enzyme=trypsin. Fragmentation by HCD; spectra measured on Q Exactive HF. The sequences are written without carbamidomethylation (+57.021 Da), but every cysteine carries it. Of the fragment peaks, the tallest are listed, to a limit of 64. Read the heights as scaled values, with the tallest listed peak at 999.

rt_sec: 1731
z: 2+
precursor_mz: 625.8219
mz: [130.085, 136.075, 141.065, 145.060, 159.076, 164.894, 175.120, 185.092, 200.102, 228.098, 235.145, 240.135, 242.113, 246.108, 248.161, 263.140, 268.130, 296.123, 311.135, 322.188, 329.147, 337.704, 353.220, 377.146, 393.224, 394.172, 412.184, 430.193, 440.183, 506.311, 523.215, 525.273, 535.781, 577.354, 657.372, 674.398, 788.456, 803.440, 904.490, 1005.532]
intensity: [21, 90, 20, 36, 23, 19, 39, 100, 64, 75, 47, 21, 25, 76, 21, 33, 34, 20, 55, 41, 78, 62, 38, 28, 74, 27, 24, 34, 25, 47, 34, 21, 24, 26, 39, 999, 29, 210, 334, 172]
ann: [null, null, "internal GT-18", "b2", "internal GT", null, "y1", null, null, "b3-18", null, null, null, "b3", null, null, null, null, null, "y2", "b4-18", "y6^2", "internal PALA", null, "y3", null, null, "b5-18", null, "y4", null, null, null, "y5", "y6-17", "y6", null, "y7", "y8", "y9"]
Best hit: SGTTTEPALAFR
Confidence: high
Modifications: none
Molecular formula: C54H87N15O19
Monoisotopic mass: 1249.6303 Da
Error: -0.8 ppm
Matched intensity: 76%
Backbone bonds with an ion: 10 of 11
Observed mass: 1249.629 Da